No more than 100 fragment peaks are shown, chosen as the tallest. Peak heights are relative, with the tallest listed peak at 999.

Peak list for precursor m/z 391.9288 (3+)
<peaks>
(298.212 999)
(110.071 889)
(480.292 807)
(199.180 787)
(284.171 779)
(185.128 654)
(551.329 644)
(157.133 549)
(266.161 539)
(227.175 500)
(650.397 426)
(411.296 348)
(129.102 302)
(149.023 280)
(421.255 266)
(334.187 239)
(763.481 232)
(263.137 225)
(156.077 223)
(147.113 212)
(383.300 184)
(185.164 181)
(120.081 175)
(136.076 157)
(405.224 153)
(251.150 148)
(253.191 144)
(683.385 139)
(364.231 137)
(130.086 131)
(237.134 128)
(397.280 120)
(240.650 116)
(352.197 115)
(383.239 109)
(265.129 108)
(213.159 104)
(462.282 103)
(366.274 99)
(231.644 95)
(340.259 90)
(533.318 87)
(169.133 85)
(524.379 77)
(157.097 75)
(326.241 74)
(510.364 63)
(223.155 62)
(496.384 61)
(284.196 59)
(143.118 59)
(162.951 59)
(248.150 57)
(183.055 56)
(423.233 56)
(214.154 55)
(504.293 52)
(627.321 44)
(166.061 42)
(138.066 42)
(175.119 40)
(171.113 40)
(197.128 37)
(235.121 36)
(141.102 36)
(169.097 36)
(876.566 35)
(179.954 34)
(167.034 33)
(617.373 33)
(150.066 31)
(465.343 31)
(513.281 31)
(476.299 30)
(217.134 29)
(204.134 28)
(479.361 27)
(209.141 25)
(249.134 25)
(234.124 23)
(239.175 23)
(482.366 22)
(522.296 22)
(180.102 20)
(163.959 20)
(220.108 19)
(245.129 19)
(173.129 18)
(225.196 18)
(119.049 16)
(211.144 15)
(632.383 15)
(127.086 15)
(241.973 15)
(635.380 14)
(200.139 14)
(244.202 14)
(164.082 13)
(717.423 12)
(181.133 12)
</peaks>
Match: LLALLVAPVHK (confident)
PTMs: none
Calculated monoisotopic mass: 1172.7645 Da
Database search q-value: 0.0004
Specificity: one end was not made by the enzyme
Order not shown by the fragments: none
Ions assigned: 110.071 H immonium, 129.102 y1-H2O, 130.086 y1-NH3, 141.102 internal-AP-CO, 143.118 internal-VA-CO, 147.113 y1, 157.133 internal-LA-CO, 169.097 internal-AP, 169.133 internal-PV-CO, 171.113 internal-VA, 185.128 internal-LA, 185.164 internal-LV-CO, 197.128 internal-PV, 199.180 a2, 209.141 internal-VH-CO, 213.159 internal-LV, 227.175 b2, 237.134 internal-VH, 240.650 y4²⁺, 266.161 y2-H2O, 284.171 y2, 284.196 internal-LVA, 298.212 b3, 326.241 internal-LLV, 334.187 internal-PVH, 383.239 y3, 383.300 a4, 397.280 internal-ALLV, 405.224 internal-APVH, 411.296 b4, 462.282 y4-H2O, 480.292 y4, 496.384 a5, 524.379 b5, 551.329 y5, 650.397 y6, 763.481 y7, 876.566 y8

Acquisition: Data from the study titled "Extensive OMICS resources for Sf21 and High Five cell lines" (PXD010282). Species in the dataset: Spodoptera frugiperda and Trichoplusia ni. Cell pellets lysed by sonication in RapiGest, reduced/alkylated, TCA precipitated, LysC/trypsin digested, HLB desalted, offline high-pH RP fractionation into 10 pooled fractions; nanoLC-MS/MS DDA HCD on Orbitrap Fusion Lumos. Sample details: strain: Sf21; material: cells; extract: tryptic peptides, high pH reversed-phase prefractionated; method: MaxQuant Andromeda peak list, HCD FTMS. Digestion: trypsin. The software merged each recognised isotope cluster into one peak at charge 1.